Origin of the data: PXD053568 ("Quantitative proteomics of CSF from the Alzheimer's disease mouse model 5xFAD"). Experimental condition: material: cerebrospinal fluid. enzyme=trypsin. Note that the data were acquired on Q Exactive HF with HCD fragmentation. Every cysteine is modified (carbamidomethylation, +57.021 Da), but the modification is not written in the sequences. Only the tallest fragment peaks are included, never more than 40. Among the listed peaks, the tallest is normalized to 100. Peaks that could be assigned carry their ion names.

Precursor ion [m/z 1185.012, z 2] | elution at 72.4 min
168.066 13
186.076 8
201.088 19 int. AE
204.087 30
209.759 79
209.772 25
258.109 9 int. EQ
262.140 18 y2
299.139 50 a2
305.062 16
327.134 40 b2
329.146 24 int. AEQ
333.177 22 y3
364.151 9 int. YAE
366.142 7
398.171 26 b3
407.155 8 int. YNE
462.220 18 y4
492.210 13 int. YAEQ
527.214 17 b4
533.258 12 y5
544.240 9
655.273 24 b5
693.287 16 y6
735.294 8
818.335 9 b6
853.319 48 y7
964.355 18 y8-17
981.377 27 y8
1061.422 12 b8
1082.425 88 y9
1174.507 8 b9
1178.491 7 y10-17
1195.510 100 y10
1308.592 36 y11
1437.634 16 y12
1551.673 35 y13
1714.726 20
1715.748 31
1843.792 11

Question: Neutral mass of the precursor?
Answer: 2368.009 Da, which is the difference m/z − 1.00728 multiplied by 2.

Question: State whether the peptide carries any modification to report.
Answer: No.

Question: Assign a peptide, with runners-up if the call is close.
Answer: YYAEQYNEILTQCCAEADK (confidence 99%)

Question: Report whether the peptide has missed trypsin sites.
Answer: Missed sites: 0.

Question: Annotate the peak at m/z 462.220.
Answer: The peak at m/z 462.220 is assigned to y4, which represents the last 4 residues (EADK), charge 1+.